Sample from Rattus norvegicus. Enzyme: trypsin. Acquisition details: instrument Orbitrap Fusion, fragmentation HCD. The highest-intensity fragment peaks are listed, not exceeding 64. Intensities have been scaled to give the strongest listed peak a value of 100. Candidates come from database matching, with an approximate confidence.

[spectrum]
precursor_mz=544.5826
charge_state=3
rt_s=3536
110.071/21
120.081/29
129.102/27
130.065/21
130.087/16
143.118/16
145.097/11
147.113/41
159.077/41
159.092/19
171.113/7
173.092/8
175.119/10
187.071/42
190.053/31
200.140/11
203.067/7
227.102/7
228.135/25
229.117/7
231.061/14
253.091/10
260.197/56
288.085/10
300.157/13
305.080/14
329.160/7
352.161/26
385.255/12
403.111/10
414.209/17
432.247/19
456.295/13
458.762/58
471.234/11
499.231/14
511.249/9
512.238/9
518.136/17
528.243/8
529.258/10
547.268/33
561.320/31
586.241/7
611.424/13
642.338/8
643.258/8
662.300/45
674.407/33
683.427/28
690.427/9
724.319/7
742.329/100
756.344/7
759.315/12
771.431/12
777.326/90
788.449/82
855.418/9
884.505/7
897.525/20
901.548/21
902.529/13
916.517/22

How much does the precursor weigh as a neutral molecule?
The value is 1630.726 Da, the product of (m/z − 1.00728) and 3.

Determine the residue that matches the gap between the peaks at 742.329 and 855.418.
The separation is 113.089, consistent with leucine or isoleucine (L/I) at residue mass 113.084.

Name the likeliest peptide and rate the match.
VDHFWGLDDDGDLK, probability 99%

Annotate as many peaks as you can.
110.071 Imm-H; 120.081 Imm-F; 129.102 y1-H2O; 130.087 y1-NH3; 147.113 y1; 159.092 Imm-W; 260.197 y2; 288.085 DDG internal; 352.161 b3; 403.111 DDDG internal; 432.247 y4; 471.234 a4; 499.231 b4; 529.258 y5-H2O; 547.268 y5; 586.241 DHFW internal; 662.300 y6; 724.319 b6-H2O; 742.329 b6; 759.315 y7-H2O; 777.326 y7; 855.418 b7

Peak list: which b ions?
b3, b4, b6 and b7.

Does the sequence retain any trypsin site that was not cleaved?
It has none.